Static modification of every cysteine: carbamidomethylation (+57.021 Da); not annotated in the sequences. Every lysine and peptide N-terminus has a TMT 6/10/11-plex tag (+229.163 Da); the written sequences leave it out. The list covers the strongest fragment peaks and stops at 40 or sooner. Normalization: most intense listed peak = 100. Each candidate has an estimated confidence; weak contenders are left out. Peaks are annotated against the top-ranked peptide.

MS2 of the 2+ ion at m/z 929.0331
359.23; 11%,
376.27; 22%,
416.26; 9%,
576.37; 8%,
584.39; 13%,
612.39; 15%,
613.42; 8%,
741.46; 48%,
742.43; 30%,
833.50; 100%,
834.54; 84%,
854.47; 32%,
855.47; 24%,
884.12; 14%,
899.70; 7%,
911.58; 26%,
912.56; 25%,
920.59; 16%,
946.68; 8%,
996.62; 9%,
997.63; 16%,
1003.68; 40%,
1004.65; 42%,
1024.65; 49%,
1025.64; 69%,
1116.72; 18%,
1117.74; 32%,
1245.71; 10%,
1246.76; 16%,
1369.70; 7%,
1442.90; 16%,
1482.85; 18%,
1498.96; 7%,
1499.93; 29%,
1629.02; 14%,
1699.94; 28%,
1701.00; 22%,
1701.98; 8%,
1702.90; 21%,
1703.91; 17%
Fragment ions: 376.27 y1, 576.37 y3, 833.50 y5, 946.68 y6, 1003.68 y7, 1116.72 y8, 1245.71 y9, 1498.96 y12, 359.23 b1, 416.26 b2, 612.39 b4, 741.46 b5, 854.47 b6, 911.58 b7, 1024.65 b8, 584.39 a4, 996.62 a8, 613.42 b4+i
Hits:
1) EGPVEIGLPCSIK - 99%
Mods: only the fixed ones | Chemical formula: C77[13C]8H143N17[15N]2O24S | Calculated mass: 1856.0483 Da | Error: +1.8 ppm | Intensity explained: 44% | Bond coverage: 9 of 12 | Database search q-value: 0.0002 | Source protein: Protein kinase C theta type (PRKCQ, Q04759) | Organism: Homo sapiens

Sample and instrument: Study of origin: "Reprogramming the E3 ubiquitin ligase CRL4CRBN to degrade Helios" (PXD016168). In terms of species, the sample is from Homo sapiens. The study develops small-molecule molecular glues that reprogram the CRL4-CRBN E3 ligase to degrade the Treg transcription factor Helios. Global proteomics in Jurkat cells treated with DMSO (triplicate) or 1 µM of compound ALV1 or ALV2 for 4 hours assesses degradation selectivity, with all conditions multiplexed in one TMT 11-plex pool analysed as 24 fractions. The sample: run type: fraction series; strain: Jurkat; material: cells; health: T-cell acute lymphoblastic leukemia cell line; time: 4 hours; tmt channels: vehicle (DMSO) x3, ALV1 1 µM, ALV2 1 µM; fraction: 24. The peptides result from digestion with trypsin. Instrument used: Orbitrap Fusion Lumos. Fragmentation used: CID. Fragments were measured at unit resolution, so match them within 0.5 m/z.